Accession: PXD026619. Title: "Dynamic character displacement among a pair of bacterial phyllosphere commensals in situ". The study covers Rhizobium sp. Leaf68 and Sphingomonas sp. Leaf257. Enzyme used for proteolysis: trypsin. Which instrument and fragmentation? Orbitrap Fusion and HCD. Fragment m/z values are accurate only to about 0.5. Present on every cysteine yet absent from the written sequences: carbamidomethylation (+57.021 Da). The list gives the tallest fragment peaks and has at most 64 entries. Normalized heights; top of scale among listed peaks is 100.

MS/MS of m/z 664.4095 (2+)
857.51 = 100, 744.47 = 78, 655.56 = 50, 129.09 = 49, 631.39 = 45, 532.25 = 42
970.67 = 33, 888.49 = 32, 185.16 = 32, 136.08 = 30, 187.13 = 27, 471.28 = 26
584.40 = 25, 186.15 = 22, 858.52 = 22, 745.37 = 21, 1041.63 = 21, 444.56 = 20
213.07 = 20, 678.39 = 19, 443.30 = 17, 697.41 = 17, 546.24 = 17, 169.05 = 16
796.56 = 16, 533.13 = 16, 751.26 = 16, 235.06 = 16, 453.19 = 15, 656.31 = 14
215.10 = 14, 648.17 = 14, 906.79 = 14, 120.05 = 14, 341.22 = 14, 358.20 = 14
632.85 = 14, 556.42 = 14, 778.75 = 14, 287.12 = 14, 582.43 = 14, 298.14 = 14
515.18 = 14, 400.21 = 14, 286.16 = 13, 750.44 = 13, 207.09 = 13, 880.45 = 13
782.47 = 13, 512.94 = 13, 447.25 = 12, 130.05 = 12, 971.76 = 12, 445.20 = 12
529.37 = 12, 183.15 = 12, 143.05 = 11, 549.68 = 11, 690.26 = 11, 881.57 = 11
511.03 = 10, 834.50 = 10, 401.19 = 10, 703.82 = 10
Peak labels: 532.25 -> y4 | 631.39 -> y5 +V | 744.47 -> y6 +I | 857.51 -> y7 +L | 970.67 -> y8 +I | 1041.63 -> y9 +A | 186.15 -> b2 +KG | 287.12 -> b3 +T | 358.20 -> b4 +A | 471.28 -> b5 +I | 584.40 -> b6 +L | 697.41 -> b7 +I | 796.56 -> b8 +V | 169.05 -> b2-NH3 | 341.22 -> b4-NH3 | 443.30 -> a5 | 556.42 -> a6 | 655.56 -> precursor-H2O²⁺ | 136.08 -> immonium Y | 533.13 -> y4+i | 745.37 -> y6+i | 858.52 -> y7+i | 971.76 -> y8+i
Sequence: KGTAILIVPYPR (confidence 0.99)
Mods: none | Cleavages seen: 7 of 11 | Stretches of unproven order: K1-G2, P9-R12